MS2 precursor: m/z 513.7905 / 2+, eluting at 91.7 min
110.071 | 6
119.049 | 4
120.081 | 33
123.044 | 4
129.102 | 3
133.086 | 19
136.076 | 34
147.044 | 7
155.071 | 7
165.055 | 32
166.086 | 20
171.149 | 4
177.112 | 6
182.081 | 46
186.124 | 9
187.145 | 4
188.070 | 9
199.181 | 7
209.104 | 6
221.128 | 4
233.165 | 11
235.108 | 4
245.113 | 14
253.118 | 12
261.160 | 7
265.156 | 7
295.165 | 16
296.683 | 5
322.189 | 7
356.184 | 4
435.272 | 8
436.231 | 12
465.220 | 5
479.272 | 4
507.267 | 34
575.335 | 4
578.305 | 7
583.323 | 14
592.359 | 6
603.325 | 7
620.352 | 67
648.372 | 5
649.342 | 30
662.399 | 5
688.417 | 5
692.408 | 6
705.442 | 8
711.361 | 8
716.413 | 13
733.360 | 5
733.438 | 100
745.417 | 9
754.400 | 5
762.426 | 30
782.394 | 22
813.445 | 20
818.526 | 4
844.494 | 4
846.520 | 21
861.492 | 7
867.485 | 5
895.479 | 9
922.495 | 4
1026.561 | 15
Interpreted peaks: y1+ +F = 166.09 | y2+ +V = 265.16 | b4+ = 465.22 | b5+ +L = 578.31 | b6+ +A = 649.34 | b7+ +I = 762.43 | b8+ +V = 861.49 | a2+ = 186.12 | immonium H = 110.07 | immonium F = 120.08
Best hit: NVHNLAIVF, 0.99
Mods: none | Matched intensity: 18% | Bond coverage: 5 of 8 | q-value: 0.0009 | Order not fixed by the main ion series: N1-N4
Apparently also in the isolation window: NAIHAILLY [z=2] - y1+ = 182.08 | y2+ = 295.17 | b4+ = 436.23 | b5+ = 507.27 | b6+ = 620.35 | b7+ = 733.44 | b8+ = 846.52

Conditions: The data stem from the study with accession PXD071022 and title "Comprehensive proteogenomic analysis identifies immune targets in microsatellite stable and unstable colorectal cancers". The biological material was derived from Homo sapiens. Experimental condition: material: primary tumor tissue (sigmoid colon); clinical group: colon adenocarcinoma; extract: HLA class I peptides (W6/32 immunoprecipitation). The peptides were analyzed without enzymatic digestion. Mass spectrometer: Orbitrap Ascend.